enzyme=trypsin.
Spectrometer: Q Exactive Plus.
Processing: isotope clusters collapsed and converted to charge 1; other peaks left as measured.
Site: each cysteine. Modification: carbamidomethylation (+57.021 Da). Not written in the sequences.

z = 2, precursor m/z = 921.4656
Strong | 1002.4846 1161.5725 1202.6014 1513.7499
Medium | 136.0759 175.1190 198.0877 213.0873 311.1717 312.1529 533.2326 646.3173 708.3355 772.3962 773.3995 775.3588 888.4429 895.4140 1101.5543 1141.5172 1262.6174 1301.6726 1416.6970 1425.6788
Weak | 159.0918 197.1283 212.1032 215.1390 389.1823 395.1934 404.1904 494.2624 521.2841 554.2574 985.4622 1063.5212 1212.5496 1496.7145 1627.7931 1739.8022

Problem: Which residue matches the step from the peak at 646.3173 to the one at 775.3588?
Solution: The gap is 129.0415, which matches glutamate (E), residue mass 129.0426.

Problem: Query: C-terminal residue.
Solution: That is arginine (R).

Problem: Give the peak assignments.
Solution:
| m/z | ion |
|---|---|
| 1202.6014 | y10 |
| 1513.7499 | y13 |
| 1002.4846 | y8 |
| 1101.5543 | y9 |
| 1301.6726 | y11 |
| 775.3588 | y6 |
| 888.4429 | y7 |
| 646.3173 | y5 |
| 311.1717 | b3-H2O |
| 533.2326 | y4 |
| 175.1190 | y1 |
| 312.1529 | b3-NH3 |
| 213.0873 | int PD |
| 1416.6970 | y12 |
| 197.1283 | b2-H2O |
| 1496.7145 | y13-NH3 |
| 212.1032 | int NP |
| 1627.7931 | y14 |
| 215.1390 | b2 |
| 404.1904 | y3 |
| 985.4622 | y8-NH3 |

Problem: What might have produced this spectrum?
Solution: LTNPDVTVNLEIENDR
ID confidence: confident
Runners-up: none in contention

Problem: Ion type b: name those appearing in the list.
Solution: b2.

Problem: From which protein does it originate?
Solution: tRNA sulfurtransferase (thiI, A0A2T4XZG5), residues 143 to 158.

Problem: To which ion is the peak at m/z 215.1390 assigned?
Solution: m/z 215.1390 corresponds to b2, i.e. the first 2 residues (LT), charge 1+.